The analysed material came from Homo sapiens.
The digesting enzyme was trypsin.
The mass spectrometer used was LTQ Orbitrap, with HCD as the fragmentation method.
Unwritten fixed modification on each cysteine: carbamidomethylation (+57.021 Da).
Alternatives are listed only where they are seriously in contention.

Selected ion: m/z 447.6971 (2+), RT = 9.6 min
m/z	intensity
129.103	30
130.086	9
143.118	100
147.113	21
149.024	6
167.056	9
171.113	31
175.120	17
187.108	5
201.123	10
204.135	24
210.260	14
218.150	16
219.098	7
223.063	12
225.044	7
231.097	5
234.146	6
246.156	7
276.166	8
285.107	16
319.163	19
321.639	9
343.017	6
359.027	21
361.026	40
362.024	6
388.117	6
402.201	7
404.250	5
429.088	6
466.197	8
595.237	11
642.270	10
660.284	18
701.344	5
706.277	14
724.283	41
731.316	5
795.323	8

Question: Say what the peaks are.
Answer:
| m/z | ion |
|---|---|
| 143.118 | a2 |
| 724.283 | y6 |
| 171.113 | b2 |
| 129.103 | y1-H2O |
| 204.135 | y2 |
| 147.113 | y1 |
| 319.163 | y3 |
| 660.284 | y6-CH4SO |
| 706.277 | y6-H2O |
| 595.237 | y5 |
| 130.086 | y1-NH3 |
| 466.197 | y4 |
| 402.201 | y4-CH4SO |
| 187.108 | y2-NH3 |

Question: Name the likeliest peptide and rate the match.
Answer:
- AVEEM(+15.99)N(+0.98)GK [confident, 99%]

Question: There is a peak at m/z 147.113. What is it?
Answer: m/z 147.113 is labelled y1, which refers to the last residue (K), charge 1+.